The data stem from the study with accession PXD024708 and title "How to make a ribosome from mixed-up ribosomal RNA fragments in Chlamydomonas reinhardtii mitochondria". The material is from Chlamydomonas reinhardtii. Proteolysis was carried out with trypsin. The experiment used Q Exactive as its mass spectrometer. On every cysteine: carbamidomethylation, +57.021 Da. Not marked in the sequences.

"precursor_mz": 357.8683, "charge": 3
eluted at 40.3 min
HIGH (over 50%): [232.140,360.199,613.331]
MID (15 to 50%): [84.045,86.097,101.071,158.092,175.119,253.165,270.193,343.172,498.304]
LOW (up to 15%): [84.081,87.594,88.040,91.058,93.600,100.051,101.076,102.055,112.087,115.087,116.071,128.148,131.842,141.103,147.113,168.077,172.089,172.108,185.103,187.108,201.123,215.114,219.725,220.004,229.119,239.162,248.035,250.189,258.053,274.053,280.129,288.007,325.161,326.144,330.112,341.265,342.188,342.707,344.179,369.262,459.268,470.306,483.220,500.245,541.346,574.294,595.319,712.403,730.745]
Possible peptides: {"LRVEDVQGR": "99%"}
Modifications: none | Precursor error: -0.2 ppm | Explained intensity: 82% | Cleavages seen: 7 of 8 | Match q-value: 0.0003 | Taxon: Chlamydomonas reinhardtii | Precursor neutral mass: 1070.583 Da
Annotated peaks:
ion	m/z
imm(E-H2O)	84.045
imm(L/I)	86.097
imm(D)	88.040
imm(Q)	101.071
imm(E)	102.055
imm(R-NH3)	112.087
y1-NH3	158.092
y3-NH3^2+	172.089
y1	175.119
int VE-CO	201.123
y2-NH3	215.114
int VE	229.119
y2	232.140
b2-NH3	253.165
b2	270.193
a3	341.265
y3-H2O	342.188
y3-NH3	343.172
y3	360.199
b3	369.262
y4	459.268
a4	470.306
b4	498.304
int RVED	500.245
y5	574.294
b5-H2O	595.319
b5	613.331
b6	712.403